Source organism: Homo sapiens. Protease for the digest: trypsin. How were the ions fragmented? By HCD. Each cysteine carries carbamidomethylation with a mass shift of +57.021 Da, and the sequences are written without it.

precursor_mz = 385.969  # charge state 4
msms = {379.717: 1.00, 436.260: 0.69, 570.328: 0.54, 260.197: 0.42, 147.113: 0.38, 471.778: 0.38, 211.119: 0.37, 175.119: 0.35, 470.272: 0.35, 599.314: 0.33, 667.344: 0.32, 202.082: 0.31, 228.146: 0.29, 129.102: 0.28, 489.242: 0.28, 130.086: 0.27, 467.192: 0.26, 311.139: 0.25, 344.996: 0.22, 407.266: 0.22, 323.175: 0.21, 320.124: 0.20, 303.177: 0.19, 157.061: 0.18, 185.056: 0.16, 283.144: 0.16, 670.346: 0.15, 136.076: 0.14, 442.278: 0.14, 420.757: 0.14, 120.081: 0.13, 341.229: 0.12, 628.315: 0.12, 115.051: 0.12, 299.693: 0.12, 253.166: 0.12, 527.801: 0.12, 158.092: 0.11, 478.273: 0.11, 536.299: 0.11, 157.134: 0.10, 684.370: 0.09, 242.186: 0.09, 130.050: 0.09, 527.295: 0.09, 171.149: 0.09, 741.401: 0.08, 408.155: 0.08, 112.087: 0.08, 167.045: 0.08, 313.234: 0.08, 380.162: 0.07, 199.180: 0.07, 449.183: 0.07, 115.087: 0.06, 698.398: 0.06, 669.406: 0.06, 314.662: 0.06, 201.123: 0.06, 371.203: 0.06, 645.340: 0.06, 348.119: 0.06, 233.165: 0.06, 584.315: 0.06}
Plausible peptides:
* ARLEEALLRGEGAR [99%]
Mods: none
Share of listed intensity explained: 47%
Protein match: Dedicator of cytokinesis protein 8 (DOCK8, Q8NF50)
Residues: 1362-1375
Species: Homo sapiens
Measured neutral mass: 1539.847 Da
Order taken from the database: A1-R2, G10-E11, G12-A13
Fragment ions:
112.09	immonium R-NH3
158.09	y1-NH3
175.12	y1
211.12	b2-NH3
228.15	b2
303.18	y3
313.23	a3
314.66	y6-NH3(2+)
323.18	y6(2+)
341.23	b3
371.20	y7-NH3(2+)
379.72	y7(2+)
436.26	y8(2+)
442.28	a4
470.27	b4
471.78	y9(2+)
489.24	y5
527.30	y10-H2O(2+)
536.30	y10(2+)
599.31	b5
628.32	y6-NH3
645.34	y6
670.35	b6
741.40	y7-NH3